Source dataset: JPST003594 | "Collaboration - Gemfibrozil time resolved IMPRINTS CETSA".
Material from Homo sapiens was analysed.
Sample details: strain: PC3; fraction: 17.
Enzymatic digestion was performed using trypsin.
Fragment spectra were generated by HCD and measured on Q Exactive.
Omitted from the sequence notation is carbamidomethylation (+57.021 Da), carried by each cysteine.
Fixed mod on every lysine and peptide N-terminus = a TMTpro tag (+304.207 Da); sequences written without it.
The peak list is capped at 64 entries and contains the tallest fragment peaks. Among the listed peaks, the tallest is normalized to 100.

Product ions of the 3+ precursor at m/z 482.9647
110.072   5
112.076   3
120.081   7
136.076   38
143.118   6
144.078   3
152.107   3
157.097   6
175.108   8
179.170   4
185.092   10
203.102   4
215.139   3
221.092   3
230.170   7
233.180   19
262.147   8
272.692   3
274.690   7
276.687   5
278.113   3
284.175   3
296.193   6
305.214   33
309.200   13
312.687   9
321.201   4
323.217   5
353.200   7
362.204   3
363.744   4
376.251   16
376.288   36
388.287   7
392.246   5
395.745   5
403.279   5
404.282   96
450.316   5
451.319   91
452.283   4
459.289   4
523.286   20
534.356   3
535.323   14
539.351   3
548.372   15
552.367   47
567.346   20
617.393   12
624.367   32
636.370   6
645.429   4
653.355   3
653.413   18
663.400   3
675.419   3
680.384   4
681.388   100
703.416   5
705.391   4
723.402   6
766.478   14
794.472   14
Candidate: VYGGLTTK (99%)
Mods: only the fixed ones
Precursor mass error: -1.1 ppm
Explained intensity: 67%
Bond coverage: 7 of 7
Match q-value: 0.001
Source protein: Programmed cell death 6-interacting protein (PDCD6IP, Q8WUM4)
Location: 607-614
Organism: Homo sapiens
Neutral mass: 1445.872 Da
Order not shown by the fragments: none
Interpreted peaks: 136.076 [Y immonium], 175.108 [int TT-CO], 185.092 [int TT-H2O], 203.102 [int TT], 215.139 [int LT], 221.092 [int YG], 276.687 [y_2++], 278.113 [int YGG], 305.214 [cleaved tag], 376.288 [a_1], 404.282 [b_1], 451.319 [y_1], 534.356 [y_2-H2O], 539.351 [a_2], 552.367 [y_2], 567.346 [b_2], 624.367 [b_3], 653.413 [y_3], 681.388 [b_4], 766.478 [a_5], 794.472 [b_5]